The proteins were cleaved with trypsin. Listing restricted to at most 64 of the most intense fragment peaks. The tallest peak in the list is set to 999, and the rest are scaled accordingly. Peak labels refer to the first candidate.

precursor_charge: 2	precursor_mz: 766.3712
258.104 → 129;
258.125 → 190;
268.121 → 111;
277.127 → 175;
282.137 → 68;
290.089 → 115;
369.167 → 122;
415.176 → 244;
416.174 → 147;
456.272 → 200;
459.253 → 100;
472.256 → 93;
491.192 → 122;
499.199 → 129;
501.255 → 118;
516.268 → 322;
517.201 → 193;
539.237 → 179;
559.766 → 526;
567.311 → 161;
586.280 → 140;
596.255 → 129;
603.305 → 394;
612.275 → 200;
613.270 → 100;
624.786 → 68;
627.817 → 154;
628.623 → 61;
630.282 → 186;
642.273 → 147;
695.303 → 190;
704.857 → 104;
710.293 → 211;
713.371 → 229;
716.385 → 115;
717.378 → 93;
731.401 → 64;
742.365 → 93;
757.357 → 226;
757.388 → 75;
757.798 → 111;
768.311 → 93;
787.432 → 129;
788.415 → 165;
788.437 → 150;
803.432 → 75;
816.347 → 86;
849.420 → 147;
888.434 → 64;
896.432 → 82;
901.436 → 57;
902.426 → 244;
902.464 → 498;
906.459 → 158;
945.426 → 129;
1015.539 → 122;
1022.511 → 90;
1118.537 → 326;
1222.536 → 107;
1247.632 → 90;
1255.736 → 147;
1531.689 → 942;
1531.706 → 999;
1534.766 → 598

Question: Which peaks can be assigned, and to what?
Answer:
* 459.25 = y4
* 516.27 = y5 +G
* 603.31 = y6 +S
* 716.39 = y7 +L
* 787.43 = y8 +A
* 902.46 = y9 +D
* 1015.54 = y10 +I
* 517.20 = b4
* 630.28 = b5 +I
* 816.35 = b7 +DA
* 586.28 = y6-NH3
* 627.82 = y12-NH3^2+
* 499.20 = b4-H2O
* 612.28 = b5-H2O
* 613.27 = b5-NH3
* 757.36 = p-H2O^2+

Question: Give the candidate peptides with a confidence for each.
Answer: MEQQIDALSGPQSK
Conf.: very strong, 99%
Lower-ranked matches: none

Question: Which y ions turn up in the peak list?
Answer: y4, y5, y6, y7, y8, y9 and y10.

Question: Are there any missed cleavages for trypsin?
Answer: No missed sites.

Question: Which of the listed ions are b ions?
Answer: b4, b5 and b7.

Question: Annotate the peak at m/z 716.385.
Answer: m/z 716.385 is y7: the last 7 residues (LSGPQSK), charge 1+.